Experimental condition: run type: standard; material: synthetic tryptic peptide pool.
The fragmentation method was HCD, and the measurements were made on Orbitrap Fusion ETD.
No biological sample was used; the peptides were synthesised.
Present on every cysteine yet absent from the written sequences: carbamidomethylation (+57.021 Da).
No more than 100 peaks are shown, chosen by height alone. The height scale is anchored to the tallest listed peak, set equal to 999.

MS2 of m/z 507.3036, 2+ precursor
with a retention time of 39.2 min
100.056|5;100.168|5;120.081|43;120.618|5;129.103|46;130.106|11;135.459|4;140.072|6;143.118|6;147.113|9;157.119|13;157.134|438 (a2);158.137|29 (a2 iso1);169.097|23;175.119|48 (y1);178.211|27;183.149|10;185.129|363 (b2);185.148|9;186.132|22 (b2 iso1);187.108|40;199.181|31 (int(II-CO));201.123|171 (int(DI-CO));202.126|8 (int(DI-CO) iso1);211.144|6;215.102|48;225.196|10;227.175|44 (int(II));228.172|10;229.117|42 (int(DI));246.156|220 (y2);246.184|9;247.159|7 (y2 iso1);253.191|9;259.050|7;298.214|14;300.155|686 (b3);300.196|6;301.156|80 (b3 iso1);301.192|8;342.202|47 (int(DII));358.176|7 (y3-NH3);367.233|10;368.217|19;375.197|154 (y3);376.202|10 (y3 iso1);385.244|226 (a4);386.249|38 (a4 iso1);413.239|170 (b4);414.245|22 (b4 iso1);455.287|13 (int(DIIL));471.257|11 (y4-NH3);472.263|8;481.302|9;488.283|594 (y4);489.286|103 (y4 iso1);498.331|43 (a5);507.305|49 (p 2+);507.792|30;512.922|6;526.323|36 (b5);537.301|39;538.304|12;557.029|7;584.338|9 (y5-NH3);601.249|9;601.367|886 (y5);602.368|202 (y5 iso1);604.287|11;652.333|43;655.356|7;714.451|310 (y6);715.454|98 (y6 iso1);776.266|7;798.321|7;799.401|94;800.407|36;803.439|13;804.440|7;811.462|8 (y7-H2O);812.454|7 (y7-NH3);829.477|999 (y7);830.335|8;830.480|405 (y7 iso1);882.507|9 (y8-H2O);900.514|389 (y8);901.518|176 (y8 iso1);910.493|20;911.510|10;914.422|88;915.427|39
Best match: LADIILEAR [99%]
PTMs: none
Chemical formula: C45H80N12O14
Calculated monoisotopic mass: 1012.5917 Da
Explained intensity: 89%
Backbone bonds with an ion: 8 of 8
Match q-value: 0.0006